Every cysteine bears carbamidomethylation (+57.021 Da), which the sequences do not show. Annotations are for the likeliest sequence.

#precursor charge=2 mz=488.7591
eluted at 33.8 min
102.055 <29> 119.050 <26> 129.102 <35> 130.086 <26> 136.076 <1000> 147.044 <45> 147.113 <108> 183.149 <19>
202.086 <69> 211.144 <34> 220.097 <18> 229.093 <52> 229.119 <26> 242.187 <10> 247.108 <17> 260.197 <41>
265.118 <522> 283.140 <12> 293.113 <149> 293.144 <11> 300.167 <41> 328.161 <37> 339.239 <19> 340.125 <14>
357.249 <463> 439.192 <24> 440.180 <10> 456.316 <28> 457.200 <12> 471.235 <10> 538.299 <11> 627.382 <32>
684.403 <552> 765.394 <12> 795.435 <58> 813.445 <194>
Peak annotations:
ion	m/z
y1	147.113
y2	260.197
y3	357.249
y4	456.316
y6	627.382
y7	684.403
y8	813.445
b2	293.113
y1-H2O	129.102
y1-NH3	130.086
y2-H2O	242.187
y3-H2O	339.239
y8-H2O	795.435
a2	265.118
int. PL-CO	183.149
int. PL	211.144
int. GGN	229.093
int. GGNV	328.161
immonium E	102.055
immonium Y	136.076
Candidate sequences:
1) YEGGNVPLK [near certain]
Chemical formula: C44H69N11O14
Calculated mass: 975.5025 Da
Mass error: +1.1 ppm
From protein: Uncharacterized protein (AXG93_209s1050, A0A176VHA8)
Taxon: Marchantia polymorpha
Precursor neutral mass: 975.504 Da

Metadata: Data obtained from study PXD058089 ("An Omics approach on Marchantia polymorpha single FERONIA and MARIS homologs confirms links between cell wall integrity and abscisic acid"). The sample comes from Marchantia polymorpha. Protease: trypsin. Acquisition: HCD on Q Exactive Plus.